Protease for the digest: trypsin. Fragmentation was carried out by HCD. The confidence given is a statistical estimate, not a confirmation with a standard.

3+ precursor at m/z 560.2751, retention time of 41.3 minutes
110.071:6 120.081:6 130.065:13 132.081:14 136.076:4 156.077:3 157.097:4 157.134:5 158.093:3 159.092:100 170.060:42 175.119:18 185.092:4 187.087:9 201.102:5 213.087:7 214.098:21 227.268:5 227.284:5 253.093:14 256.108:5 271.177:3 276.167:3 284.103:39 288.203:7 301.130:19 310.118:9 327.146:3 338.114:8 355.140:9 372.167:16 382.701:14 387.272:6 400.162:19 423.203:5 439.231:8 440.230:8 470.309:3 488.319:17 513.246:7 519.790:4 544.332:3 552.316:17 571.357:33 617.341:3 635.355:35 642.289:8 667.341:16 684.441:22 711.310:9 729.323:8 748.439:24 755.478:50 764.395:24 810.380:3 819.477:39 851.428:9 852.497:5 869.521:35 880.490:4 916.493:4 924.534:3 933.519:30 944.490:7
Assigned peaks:
imm H: 110.07
imm F: 120.08
imm Y: 136.08
y1-NH3: 158.09
y1: 175.12
b2: 253.09
y2: 276.17
a3: 372.17
y6++: 382.70
b3: 400.16
y3: 439.23
b4: 513.25
y4: 552.32
b5: 642.29
y5: 667.34
b6-H2O: 711.31
b6: 729.32
y6: 764.40
b7-H2O: 810.38
y7: 851.43
Likeliest peptide: DHFIESVSPDIYTR
ID confidence: 99%
Modified residues: none | Molecular formula: C75H111N19O25 | Calculated monoisotopic mass: 1677.7999 Da | Mass error: +2.2 ppm | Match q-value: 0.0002 | Precursor neutral mass: 1677.803 Da | Specificity: one end was not made by the enzyme